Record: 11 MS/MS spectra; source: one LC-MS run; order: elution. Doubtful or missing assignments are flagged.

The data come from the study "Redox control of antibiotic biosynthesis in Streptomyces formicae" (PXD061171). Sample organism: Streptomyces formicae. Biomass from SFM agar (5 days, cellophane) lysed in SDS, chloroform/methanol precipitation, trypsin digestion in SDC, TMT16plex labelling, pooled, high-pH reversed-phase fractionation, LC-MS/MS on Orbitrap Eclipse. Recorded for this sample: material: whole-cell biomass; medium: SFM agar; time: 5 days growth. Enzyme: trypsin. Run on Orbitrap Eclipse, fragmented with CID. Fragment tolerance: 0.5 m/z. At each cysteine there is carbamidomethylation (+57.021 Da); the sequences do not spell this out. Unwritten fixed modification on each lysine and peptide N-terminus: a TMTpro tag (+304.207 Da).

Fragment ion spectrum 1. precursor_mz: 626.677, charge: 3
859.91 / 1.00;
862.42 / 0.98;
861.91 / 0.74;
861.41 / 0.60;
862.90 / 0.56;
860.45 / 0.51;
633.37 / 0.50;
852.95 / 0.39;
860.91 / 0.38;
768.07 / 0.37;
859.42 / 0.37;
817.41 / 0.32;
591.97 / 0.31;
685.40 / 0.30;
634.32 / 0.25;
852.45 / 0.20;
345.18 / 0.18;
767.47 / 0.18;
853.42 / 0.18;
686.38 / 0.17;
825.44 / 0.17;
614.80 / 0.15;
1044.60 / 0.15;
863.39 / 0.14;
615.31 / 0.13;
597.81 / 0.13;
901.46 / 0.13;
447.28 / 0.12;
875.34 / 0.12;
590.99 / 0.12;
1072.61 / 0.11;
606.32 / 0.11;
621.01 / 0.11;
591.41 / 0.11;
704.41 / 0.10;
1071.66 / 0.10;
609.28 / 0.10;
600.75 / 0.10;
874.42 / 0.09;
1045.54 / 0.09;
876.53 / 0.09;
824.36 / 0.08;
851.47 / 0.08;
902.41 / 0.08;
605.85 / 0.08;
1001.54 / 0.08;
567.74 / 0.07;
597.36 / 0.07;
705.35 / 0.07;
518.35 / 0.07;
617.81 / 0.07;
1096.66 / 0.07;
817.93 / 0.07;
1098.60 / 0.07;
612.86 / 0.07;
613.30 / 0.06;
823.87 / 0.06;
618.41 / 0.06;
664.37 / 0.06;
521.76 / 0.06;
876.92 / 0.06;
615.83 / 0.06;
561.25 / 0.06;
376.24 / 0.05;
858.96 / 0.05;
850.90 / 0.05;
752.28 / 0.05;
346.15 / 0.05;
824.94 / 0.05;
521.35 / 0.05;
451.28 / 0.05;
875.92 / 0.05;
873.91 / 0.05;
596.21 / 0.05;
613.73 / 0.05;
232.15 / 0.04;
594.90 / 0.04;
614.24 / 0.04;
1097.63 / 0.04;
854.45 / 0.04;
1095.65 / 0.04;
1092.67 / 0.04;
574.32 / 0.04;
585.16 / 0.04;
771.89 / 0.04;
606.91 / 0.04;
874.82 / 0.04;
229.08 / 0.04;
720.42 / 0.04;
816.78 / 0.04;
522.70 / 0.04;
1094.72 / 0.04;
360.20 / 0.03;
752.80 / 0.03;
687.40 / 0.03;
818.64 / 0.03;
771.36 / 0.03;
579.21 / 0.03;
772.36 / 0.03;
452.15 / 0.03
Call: AAADALGYRPNEVAR
How sure: probable, 90%
Other contenders: nothing close
Modifications: only the fixed ones; Matched intensity: 21%; Bond coverage: 9 of 14; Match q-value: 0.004; Source protein: LacI family transcriptional regulator (KY5_0250c, A0A291Q196); Location: 47-61; Observed mass: 1877.009 Da
Identified fragments: b4 at 633.37, b14²⁺ at 852.95, b6 or b13²⁺ at 817.41, y6 at 685.40, b4 iso1 at 634.32, y3 at 345.18, b12²⁺ at 767.47, b4-H2O at 615.31, b9²⁺ at 597.81, b2 at 447.28, prec-H2O³⁺ at 621.01, b5 at 704.41, b7 at 874.42, b3 at 518.35, b1 at 376.24

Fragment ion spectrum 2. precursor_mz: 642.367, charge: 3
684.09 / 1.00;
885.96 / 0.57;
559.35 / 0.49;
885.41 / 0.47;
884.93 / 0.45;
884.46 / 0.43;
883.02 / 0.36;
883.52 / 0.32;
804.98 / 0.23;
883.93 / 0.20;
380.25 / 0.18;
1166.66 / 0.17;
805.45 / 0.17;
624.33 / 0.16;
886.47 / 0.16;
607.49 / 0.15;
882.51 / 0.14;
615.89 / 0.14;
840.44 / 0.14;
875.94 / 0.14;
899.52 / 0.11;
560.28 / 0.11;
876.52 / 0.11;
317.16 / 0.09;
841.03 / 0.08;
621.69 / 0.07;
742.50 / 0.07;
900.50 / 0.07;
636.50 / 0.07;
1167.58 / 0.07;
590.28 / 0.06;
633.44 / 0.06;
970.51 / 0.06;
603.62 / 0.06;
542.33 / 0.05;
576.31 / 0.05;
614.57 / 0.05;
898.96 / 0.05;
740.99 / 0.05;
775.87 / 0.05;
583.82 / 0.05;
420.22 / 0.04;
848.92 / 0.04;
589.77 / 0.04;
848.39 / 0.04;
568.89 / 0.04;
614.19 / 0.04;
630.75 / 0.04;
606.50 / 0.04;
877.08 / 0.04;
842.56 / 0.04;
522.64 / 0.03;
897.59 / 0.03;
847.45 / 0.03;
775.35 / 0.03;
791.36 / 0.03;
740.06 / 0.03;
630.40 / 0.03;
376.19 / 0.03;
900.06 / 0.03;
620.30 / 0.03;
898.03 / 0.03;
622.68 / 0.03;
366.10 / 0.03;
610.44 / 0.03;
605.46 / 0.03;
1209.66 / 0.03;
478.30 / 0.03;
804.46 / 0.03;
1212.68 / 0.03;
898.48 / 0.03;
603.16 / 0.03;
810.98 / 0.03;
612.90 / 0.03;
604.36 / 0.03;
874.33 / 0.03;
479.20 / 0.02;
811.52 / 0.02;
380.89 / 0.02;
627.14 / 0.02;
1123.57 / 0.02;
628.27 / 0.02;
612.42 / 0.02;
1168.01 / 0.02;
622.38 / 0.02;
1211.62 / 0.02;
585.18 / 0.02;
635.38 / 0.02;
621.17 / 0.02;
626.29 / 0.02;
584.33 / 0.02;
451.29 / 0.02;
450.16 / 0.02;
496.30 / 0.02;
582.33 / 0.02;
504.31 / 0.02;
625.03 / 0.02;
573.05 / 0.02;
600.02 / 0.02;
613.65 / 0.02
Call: AAGVRPVAGPADLEAAR
How sure: probable, 95%
Other contenders: nothing close
Modifications: only the fixed ones; Matched intensity: 33%; Bond coverage: 10 of 16; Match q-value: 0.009; Source protein: MoxR-like ATPase (KY5_3182, A0A291Q8S5); Location: 212-228; Observed mass: 1924.079 Da
Identified fragments: b12²⁺ at 684.09, y5 at 559.35, b14²⁺ at 804.98, b5²⁺ at 380.25, y12 at 1166.66, y9-NH3 at 882.51, b15²⁺ at 840.44, b16²⁺ at 875.94, y9 at 899.52, y5 iso1 at 560.28, y3 at 317.16, y12 iso1 at 1167.58, y10 at 970.51, y8 at 842.56, b1 at 376.19, b3 at 504.31

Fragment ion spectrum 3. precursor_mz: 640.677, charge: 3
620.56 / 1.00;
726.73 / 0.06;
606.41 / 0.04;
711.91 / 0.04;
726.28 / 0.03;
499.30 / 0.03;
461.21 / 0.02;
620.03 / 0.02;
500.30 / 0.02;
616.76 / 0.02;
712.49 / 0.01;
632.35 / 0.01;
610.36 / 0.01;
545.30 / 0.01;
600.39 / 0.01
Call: SATIDQICEVPGIGR
How sure: uncertain, 60%
Other contenders: another sequence or form [uncertain, 40%]
Observed mass: 1919.009 Da
Identified fragments: y5 at 499.30

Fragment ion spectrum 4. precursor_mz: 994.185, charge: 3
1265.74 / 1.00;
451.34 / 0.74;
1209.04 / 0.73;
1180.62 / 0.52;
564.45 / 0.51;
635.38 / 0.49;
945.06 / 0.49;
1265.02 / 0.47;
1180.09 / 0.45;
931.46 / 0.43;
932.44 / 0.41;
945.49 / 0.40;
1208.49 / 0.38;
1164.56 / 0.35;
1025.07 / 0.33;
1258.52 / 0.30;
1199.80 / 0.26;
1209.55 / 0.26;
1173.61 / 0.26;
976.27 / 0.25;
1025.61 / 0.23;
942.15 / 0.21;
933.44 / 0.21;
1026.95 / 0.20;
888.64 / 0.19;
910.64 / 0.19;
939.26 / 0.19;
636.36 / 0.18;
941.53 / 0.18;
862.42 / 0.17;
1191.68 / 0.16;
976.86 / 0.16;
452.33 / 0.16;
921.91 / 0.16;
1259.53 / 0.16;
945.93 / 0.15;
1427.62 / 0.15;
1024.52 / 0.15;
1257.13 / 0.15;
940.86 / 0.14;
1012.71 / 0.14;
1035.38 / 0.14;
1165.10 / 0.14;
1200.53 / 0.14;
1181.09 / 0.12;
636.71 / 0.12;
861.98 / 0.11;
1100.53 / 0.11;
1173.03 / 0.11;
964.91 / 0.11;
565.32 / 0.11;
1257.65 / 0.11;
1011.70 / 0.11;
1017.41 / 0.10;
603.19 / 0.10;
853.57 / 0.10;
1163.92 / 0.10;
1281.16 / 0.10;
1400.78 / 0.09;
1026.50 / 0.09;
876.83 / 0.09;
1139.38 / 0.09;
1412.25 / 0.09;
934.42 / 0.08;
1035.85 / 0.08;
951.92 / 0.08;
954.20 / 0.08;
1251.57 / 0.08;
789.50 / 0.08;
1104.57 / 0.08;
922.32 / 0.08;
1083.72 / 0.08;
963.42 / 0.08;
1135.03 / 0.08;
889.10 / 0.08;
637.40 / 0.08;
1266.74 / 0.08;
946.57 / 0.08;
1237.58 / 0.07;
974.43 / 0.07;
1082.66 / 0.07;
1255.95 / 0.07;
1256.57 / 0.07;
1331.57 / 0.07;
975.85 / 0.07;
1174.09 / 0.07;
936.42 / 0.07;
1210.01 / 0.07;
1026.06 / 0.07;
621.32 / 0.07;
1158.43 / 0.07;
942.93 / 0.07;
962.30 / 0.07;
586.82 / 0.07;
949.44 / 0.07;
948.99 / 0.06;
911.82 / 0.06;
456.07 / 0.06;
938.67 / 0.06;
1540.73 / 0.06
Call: no peptide assigned
Observed mass: 2979.533 Da

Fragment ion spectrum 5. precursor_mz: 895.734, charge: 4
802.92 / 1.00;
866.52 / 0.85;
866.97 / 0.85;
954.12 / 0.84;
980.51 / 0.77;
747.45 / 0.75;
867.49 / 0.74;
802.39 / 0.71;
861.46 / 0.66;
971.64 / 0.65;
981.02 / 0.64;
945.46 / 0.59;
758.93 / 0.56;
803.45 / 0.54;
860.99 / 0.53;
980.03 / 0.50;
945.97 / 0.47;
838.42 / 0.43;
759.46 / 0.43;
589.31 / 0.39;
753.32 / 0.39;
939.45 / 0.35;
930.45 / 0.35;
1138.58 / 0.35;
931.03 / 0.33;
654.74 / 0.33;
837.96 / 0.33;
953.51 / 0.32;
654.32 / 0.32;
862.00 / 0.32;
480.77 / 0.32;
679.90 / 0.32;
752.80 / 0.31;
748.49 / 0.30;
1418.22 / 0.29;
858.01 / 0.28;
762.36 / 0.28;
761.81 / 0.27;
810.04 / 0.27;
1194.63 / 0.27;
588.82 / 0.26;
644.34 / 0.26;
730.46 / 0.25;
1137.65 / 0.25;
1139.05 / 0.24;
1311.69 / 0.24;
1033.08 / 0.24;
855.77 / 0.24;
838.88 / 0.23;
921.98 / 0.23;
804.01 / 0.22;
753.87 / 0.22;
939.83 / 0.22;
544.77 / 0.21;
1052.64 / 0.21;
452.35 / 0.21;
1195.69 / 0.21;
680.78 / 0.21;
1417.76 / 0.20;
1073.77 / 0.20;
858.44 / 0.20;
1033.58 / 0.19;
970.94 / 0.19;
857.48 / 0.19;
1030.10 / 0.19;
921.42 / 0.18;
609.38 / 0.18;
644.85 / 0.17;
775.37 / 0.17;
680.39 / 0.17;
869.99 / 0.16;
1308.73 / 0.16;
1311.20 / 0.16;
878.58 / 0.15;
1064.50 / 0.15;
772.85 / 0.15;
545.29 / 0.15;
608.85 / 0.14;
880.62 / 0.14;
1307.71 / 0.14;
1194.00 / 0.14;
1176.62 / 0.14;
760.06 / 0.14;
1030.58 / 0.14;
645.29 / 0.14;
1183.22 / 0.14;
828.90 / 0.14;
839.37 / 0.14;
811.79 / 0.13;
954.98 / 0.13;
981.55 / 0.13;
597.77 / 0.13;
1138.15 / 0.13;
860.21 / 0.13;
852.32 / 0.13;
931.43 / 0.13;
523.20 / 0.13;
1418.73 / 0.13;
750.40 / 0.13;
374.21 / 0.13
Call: EAADTTTSILQSVVQGGTGTAAQGAGRPAAGK
How sure: probable, 90%
Other contenders: nothing close
Modifications: only the fixed ones; Matched intensity: 18%; Bond coverage: 7 of 31; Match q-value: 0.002; Source protein: Multimodular transpeptidase-transglycosylase (KY5_3031, A0A291Q8L8); Location: 587-618; Observed mass: 3578.907 Da
Identified fragments: y17²⁺ at 866.52, y19²⁺ at 980.51, y5 at 747.45, y16²⁺ at 838.42, y18²⁺ or y27³⁺ at 930.45, b16²⁺ at 953.51, y12²⁺ at 679.90, y5 iso1 at 748.49, b9 at 1194.63, y5-NH3 or y13²⁺ at 730.46, b9 iso1 at 1195.69, b10 at 1307.71, y23²⁺ at 1194.00, b9-H2O at 1176.62

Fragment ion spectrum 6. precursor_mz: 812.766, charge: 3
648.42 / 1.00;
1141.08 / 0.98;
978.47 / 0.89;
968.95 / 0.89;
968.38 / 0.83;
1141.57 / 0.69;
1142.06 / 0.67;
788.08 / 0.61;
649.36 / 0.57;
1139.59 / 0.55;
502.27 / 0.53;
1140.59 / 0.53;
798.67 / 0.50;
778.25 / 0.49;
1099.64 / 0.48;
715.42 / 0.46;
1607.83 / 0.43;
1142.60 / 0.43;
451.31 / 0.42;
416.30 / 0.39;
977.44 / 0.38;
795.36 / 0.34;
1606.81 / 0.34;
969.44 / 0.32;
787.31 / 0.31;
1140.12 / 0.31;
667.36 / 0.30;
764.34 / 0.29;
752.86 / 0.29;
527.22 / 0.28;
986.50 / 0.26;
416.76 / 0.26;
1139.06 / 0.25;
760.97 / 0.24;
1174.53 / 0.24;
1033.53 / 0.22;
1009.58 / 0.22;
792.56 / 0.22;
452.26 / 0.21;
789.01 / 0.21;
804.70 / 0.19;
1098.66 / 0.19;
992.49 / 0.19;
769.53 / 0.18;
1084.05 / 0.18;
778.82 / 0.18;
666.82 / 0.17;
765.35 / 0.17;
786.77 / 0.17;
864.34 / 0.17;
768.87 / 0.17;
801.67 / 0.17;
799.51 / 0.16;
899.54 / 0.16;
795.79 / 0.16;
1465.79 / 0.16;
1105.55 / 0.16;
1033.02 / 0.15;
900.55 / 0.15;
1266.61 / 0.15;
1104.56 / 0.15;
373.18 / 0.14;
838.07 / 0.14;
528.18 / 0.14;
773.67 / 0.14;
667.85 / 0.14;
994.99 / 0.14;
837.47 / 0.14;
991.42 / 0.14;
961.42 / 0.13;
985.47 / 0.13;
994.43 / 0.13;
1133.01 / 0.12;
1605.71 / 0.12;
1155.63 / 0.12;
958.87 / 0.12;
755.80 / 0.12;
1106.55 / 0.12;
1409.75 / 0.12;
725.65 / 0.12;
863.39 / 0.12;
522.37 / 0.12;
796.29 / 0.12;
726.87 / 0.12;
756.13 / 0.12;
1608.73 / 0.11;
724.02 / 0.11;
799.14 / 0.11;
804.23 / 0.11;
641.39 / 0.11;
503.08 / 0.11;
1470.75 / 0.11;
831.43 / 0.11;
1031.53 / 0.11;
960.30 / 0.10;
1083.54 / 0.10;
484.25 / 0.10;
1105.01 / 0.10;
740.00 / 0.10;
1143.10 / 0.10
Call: AALRDPGAFEIQVFDETPR
How sure: probable, 85%
Other contenders: another sequence or form [outside chance, 15%]
Modifications: only the fixed ones; Matched intensity: 16%; Bond coverage: 9 of 18; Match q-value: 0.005; Source protein: Uncharacterized protein (KY5_6314, A0A291QIC2); Location: 293-311; Observed mass: 2435.276 Da
Identified fragments: b15²⁺ at 968.38, y4 at 502.27, b5²⁺ at 416.30, b12²⁺ at 787.31, b10²⁺ at 667.36, y6 at 764.34, y6 iso1 at 765.35, b16²⁺ at 1033.02, y9 at 1104.56, y3 at 373.18, b13²⁺ at 837.47, y8 at 991.42, b7 at 985.47, y14 at 1605.71, y7 at 863.39, y4 iso1 at 503.08, b5 at 831.43, b17²⁺ at 1083.54

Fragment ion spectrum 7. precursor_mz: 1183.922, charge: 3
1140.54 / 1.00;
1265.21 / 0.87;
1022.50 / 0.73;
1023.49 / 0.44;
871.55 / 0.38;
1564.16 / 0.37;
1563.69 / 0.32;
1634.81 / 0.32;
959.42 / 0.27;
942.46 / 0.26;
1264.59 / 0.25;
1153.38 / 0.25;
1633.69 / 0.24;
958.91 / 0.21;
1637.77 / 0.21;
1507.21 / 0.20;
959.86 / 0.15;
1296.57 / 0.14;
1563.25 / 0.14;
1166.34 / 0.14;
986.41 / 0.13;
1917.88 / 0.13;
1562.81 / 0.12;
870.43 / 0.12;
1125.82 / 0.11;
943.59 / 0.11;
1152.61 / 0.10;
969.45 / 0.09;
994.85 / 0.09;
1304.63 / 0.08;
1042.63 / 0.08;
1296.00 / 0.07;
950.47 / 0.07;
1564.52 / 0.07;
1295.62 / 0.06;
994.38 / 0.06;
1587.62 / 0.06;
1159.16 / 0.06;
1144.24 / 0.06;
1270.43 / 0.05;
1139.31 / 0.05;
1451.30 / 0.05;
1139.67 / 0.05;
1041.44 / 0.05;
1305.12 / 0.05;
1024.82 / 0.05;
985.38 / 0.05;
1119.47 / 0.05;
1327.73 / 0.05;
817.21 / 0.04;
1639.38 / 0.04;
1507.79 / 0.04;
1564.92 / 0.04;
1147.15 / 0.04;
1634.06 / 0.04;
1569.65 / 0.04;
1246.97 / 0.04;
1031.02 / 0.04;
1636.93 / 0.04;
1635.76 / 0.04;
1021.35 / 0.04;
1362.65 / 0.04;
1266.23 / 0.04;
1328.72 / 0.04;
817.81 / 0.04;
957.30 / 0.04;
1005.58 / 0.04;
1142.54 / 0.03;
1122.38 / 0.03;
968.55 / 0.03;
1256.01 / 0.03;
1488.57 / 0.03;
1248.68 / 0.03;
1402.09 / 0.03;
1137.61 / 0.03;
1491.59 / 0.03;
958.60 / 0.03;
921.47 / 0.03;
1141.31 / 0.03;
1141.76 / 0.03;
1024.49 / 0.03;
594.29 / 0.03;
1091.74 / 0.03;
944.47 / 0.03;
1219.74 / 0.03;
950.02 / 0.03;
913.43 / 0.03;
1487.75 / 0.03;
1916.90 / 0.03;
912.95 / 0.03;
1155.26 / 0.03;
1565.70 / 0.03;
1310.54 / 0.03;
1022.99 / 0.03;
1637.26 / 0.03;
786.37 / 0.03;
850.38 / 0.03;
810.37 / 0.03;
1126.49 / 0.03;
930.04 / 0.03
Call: DTECLVPQDSLAPGGSGAYGGATVPHAVIFTTG
How sure: probable, 90%
Other contenders: nothing close
Modifications: only the fixed ones; Matched intensity: 38%; Bond coverage: 13 of 32; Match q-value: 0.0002; Source protein: Secreted protein (KY5_0320, A0A291Q1G6); Location: 79-111; Observed mass: 3548.744 Da
Identified fragments: b20²⁺ at 1140.54, b6 at 1022.50, b29²⁺ at 1563.69, y21²⁺ at 959.42, y9 at 942.46, y27²⁺ at 1264.59, b12 at 1633.69, b28²⁺ at 1507.21, b17-H2O²⁺ or b17-NH3²⁺ at 986.41, b11 at 1562.81, y9 iso1 at 943.59, y22²⁺ or b17²⁺ at 994.85, b24²⁺ at 1304.63, y10 at 1041.44, b7 at 1119.47, y14 at 1327.73, b9 at 1362.65, y14 iso1 at 1328.72, y11 at 1142.54, y21 at 1916.90, b4 at 810.37

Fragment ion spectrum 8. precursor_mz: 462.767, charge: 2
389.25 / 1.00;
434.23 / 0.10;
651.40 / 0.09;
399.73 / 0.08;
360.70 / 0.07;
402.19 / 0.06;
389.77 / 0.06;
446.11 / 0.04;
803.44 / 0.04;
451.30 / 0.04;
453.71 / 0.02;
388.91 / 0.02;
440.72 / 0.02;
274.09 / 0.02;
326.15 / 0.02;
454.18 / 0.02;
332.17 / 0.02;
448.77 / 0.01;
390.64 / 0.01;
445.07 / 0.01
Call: no confident match
Observed mass: 923.519 Da

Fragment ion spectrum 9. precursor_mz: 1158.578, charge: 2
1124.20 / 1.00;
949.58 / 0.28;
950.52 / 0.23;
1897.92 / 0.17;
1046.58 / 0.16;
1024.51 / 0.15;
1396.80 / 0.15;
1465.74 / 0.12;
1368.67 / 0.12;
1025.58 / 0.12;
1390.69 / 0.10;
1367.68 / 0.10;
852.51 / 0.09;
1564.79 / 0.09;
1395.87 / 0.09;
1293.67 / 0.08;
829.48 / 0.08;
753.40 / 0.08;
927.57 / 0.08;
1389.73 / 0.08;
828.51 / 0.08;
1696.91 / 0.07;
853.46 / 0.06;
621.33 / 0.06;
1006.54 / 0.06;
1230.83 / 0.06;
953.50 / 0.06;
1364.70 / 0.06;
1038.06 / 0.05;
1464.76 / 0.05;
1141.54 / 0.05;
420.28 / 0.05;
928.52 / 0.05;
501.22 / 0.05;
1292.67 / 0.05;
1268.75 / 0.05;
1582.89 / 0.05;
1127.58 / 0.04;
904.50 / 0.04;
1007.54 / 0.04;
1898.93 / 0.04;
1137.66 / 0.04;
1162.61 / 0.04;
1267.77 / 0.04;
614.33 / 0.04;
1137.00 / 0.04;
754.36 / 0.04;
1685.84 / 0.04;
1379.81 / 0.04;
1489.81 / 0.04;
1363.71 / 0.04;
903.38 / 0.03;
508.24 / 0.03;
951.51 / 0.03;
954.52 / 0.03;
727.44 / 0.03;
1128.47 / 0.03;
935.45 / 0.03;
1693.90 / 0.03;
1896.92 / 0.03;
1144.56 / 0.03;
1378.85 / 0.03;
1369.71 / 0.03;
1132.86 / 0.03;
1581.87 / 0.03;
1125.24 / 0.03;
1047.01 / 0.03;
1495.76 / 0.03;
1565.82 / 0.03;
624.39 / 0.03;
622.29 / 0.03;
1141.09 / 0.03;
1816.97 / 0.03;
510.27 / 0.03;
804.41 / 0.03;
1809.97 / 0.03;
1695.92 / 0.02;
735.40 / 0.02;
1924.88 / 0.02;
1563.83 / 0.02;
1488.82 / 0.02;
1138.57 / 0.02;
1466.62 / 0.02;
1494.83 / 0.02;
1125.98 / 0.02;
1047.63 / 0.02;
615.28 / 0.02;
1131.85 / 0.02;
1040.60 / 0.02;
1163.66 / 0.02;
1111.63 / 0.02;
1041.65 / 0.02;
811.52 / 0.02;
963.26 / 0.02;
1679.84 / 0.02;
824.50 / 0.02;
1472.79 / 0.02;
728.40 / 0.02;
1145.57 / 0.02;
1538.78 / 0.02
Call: DGFEVTAMPDGLSGLEAFR
How sure: probable, 90%
Other contenders: nothing close
Modifications: only the fixed ones; Matched intensity: 30%; Bond coverage: 7 of 18; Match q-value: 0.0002; Source protein: Transcriptional regulatory protein CseB (KY5_4501c, A0A291QCT8); Location: 27-45; Observed mass: 2315.141 Da
Identified fragments: y9 at 949.58, y10-H2O at 1046.58, b7 at 1024.51, a11 at 1396.80, b7 iso1 at 1025.58, b10 at 1367.68, b5 at 852.51, b4 at 753.40, b5 iso1 at 853.46, b7-H2O at 1006.54, b6 at 953.50, y14 at 1464.76, b1 at 420.28, y12 at 1292.67, a8 at 1127.58, b8-H2O at 1137.66, b4 iso1 at 754.36, y13 at 1363.71, b6 iso1 at 954.52, b6-H2O at 935.45, y18 at 1896.92, y11-NH3 at 1144.56, b3 at 624.39, b4-H2O at 735.40, y15 at 1563.83, a5 at 824.50, y11-NH3 iso1 at 1145.57

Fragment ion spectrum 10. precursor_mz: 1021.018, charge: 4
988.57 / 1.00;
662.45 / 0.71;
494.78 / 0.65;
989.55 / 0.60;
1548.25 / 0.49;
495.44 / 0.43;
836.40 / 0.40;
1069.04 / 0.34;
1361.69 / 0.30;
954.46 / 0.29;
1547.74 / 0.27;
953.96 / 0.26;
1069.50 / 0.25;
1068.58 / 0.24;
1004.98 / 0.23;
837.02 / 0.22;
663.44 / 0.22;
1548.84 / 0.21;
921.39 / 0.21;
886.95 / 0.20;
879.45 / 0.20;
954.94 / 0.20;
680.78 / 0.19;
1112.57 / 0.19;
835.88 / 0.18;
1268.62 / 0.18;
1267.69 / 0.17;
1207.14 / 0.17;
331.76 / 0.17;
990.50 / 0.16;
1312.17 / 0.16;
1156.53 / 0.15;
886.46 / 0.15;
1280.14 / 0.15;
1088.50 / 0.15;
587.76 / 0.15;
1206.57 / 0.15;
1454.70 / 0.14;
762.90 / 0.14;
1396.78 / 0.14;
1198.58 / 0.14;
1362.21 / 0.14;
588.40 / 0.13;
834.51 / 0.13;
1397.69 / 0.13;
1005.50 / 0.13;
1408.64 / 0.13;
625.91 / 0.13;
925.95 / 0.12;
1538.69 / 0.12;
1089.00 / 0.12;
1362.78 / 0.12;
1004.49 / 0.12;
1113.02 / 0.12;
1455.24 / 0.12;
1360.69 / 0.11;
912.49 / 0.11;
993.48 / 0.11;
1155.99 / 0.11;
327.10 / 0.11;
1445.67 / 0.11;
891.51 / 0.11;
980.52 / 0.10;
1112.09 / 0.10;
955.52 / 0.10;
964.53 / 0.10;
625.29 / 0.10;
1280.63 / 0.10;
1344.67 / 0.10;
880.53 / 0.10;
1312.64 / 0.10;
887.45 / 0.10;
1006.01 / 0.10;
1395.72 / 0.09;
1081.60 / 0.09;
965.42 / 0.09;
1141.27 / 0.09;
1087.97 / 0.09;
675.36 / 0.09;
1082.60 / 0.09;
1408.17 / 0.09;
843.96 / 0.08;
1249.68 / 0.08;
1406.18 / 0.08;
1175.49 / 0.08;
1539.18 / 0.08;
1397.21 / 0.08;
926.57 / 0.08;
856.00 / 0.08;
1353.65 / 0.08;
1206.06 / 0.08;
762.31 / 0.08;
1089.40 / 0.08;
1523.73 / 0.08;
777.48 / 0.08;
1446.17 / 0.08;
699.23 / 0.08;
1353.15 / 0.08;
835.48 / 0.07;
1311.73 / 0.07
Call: LDAAGFTTSVQQFTSSGATGYNLVADWPGGDPNK
How sure: secure, 99%
Other contenders: nothing close
Modifications: only the fixed ones; Matched intensity: 34%; Bond coverage: 20 of 33; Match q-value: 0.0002; Source protein: Aminopeptidase Y (Arg, Lys, Leu preference) (KY5_6276c, A0A291QII5); Location: 89-122; Observed mass: 4080.043 Da
Identified fragments: y7 at 988.57, y3 at 662.45, y7²⁺ at 494.78, y7 iso1 at 989.55, y18²⁺ at 1068.58, y3 iso1 at 663.44, b6 at 879.45, b10 iso1 at 1268.62, b10 at 1267.69, b25²⁺ at 1396.78, y5 at 834.51, y10 at 1360.69, y20²⁺ at 1155.99, y6 at 891.51, b7 at 980.52, y19²⁺ at 1112.09, b6 iso1 at 880.53, b11 at 1395.72, b8 at 1081.60, b19²⁺ at 1087.97, b4 at 675.36, b10-H2O at 1249.68, y21²⁺ at 1206.06, b12²⁺ at 762.31, b12 at 1523.73, y4 at 777.48, y5 iso1 at 835.48, b23²⁺ at 1311.73

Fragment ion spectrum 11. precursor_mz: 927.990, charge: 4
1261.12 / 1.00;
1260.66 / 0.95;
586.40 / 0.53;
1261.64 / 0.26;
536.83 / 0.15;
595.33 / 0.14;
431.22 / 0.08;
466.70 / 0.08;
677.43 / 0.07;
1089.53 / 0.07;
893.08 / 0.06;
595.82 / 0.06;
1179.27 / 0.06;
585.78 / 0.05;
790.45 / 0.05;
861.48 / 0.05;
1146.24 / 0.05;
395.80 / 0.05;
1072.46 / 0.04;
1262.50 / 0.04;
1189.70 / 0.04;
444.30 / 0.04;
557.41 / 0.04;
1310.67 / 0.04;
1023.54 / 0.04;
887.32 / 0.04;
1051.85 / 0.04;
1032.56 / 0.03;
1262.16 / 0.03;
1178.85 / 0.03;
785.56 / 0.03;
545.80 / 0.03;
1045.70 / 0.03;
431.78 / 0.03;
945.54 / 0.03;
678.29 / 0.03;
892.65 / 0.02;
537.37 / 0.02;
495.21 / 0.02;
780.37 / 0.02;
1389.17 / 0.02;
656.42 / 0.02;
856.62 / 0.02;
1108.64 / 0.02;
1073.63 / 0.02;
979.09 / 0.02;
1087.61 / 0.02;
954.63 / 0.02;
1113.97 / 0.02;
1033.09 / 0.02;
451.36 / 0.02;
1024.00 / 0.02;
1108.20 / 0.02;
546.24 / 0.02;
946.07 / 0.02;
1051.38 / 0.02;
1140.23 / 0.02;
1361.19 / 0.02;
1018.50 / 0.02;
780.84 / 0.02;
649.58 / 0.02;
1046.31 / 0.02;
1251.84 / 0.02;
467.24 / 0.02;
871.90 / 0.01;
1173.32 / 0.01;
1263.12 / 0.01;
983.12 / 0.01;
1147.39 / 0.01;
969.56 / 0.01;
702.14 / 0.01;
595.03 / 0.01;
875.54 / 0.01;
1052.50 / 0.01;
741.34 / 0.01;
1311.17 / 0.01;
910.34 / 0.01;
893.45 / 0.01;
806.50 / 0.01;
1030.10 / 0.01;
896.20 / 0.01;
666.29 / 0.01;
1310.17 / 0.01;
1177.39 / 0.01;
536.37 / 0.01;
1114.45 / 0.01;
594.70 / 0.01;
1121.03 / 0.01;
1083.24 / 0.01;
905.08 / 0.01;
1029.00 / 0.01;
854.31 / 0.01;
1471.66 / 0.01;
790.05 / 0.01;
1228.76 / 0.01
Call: ADADLAAGTVPAPAALVVGVGACEDADAAEVLGLVR
How sure: probable, 90%
Other contenders: nothing close
Modifications: only the fixed ones; Matched intensity: 35%; Bond coverage: 11 of 35; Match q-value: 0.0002; Source protein: Aminotransferase (KY5_1773, A0A291Q4X3); Location: 2-37; Observed mass: 3707.931 Da
Identified fragments: y26²⁺ at 1261.12, b9-H2O²⁺ at 536.83, b10²⁺ at 595.33, b6²⁺ at 431.22, b4 at 677.43, b5 at 790.45, b6 at 861.48, b10 at 1189.70, y4 at 444.30, y5 at 557.41, b20²⁺ at 1032.56, y7 at 785.56, b18-H2O²⁺ at 945.54, b4 iso1 at 678.29, y29²⁺ at 1389.17, y6 at 656.42, y8 at 856.62